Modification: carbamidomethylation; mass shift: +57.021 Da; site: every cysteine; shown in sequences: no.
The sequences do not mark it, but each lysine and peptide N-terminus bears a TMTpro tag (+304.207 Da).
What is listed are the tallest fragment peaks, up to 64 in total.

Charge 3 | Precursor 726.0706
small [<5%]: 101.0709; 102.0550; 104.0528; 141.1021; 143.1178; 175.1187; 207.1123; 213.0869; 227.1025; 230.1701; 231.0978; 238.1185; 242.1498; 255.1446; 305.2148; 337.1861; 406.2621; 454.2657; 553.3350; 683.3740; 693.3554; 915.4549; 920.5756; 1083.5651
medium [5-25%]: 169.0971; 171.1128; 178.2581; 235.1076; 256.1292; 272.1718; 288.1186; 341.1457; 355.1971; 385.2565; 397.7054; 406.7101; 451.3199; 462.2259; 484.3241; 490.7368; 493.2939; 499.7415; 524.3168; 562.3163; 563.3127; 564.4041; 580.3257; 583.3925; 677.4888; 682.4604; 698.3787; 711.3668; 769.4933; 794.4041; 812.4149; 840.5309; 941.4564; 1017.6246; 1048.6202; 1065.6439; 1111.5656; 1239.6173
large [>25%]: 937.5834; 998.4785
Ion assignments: y1 +R at 175.12, y2 +P at 272.17, y3 +L at 385.26, y4 +V at 484.32, y5 +V at 583.39, y6 +V at 682.46, y7 +S at 769.49, y8 +A at 840.53, y9 +P at 937.58, y10 +Q at 1065.64, b1 +T at 406.26, b2 +S at 493.29, b3 +S at 580.33, b4 +M at 711.37, b5 +T at 812.41, b6 +E at 941.46, b7 +G at 998.48, b8 +L at 1111.57, b9 +Q at 1239.62, y2-NH3 at 255.14, y10-NH3 at 1048.62, y10-H2O++ at 524.32, b3-H2O at 562.32, b4-H2O at 693.36, b5-H2O at 794.40, a4 at 683.37, a8 at 1083.57, int PA-CO at 141.10, int GL-CO at 143.12, int PA at 169.10, int GL at 171.11, int TE-H2O at 213.09, int TE at 231.10, int PAS-H2O at 238.12, int LQ at 242.15, int PAS at 256.13, int TEG at 288.12, int PASV at 355.20, int PASVV at 454.27, int PASVVV at 553.34, immonium Q at 101.07, immonium E at 102.06, immonium M at 104.05, whole tag at 305.21
Sequence: TSSMTEGLQPASVVVLPR
Chance of being right: 0.99
Modifications: only the fixed ones | Elemental formula: C88[13C]7H163N23[15N]2O30S | Calculated monoisotopic mass: 2175.1894 Da | Intensity explained: 76% | Bonds covered: 17 of 17 | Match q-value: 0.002 | From protein: D-glutamate cyclase, mitochondrial (Dglucy, Q8BH86) | Protein's organism: Mus musculus | Order not shown by the fragments: none

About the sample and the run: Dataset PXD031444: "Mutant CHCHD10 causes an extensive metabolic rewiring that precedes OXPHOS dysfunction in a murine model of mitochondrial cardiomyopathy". The sample under study is from Mus musculus. The study asks how mutant CHCHD10 drives metabolic rewiring and the mitochondrial integrated stress response in the heart before bioenergetic failure. Heart tissue from CHCHD10 knock-in mutant mice and wild-type controls was profiled by proteomics. Sample details: material: heart. Enzymatic digestion was performed using trypsin. Tandem mass spectra were obtained on Orbitrap Fusion Lumos by means of HCD fragmentation.